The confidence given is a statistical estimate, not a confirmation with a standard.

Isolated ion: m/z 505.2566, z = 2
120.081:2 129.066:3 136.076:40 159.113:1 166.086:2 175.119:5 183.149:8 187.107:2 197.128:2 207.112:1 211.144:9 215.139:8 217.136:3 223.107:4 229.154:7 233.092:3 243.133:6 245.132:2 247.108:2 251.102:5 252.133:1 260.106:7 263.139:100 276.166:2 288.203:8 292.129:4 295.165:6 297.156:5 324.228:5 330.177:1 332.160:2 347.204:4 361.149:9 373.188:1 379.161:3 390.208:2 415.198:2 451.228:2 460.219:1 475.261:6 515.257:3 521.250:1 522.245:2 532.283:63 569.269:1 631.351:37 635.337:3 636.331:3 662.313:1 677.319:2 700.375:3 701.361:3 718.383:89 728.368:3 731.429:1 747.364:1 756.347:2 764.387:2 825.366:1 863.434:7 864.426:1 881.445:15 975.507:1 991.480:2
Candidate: GAYSVGQATR, 0.99
Mods: none
Mass error: -0.2 ppm
Matched intensity: 59%
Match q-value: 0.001
Neutral mass: 1008.499 Da
Order taken from the database: G1-A2
Ion assignments: 175.119: y1, 276.166: y2, 347.204: y3, 475.261: y4, 532.283: y5, 631.351: y6, 718.383: y7, 881.445: y8, 129.066: b2, 292.129: b3, 379.161: b4, 330.177: y3-NH3, 515.257: y5-NH3, 700.375: y7-H2O, 701.361: y7-NH3, 863.434: y8-H2O, 864.426: y8-NH3, 361.149: b4-H2O, 460.219: b5-H2O, 159.113: SV-CO internal, 187.107: SV internal, 223.107: YS-CO internal, 233.092: YS-H2O internal, 251.102: YS internal, 136.076: Imm-Y

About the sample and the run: The sample was prepared from Schaalia odontolytica. Conditions of this sample: material: cell wall; medium: brain heart infusion (BHI) broth; time: 24 h growth; extract: mutanolysin-released cell wall proteins. Proteolysis was carried out with trypsin. Measured on Orbitrap Fusion.